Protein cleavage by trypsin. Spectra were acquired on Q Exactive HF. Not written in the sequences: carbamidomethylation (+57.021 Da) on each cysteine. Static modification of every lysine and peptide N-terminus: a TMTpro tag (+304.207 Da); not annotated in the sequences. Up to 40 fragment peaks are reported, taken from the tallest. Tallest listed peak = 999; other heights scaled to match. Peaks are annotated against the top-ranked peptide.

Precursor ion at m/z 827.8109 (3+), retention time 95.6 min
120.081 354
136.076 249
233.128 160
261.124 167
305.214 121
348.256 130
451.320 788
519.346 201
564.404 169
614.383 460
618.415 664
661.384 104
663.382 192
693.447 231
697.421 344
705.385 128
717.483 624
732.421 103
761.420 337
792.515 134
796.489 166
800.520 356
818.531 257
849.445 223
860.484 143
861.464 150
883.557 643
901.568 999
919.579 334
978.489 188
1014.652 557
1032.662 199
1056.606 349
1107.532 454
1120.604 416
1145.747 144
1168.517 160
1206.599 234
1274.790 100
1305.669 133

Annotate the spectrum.
451.32 -> y1 +K, 614.38 -> y2 +Y, 761.42 -> y3 +M(+15.99), 860.48 -> y4 +V, 1120.60 -> y6 +PY, 519.35 -> b2 +TI, 618.42 -> b3 +V, 717.48 -> b4 +V, 818.53 -> b5 +T, 919.58 -> b6 +T, 1032.66 -> b7 +I, 1145.75 -> b8 +L, 1274.79 -> b9 +E, 697.42 -> y3-64, 796.49 -> y4-64, 1056.61 -> y6-64, 800.52 -> b5-18, 901.57 -> b6-18, 1014.65 -> b7-18, 233.13 -> internal-PY-28, 261.12 -> internal-PY, 136.08 -> immonium Y, 305.21 -> tag ion

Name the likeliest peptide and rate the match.
1. TIVVTTILESPYVM(+15.99)YK (99%)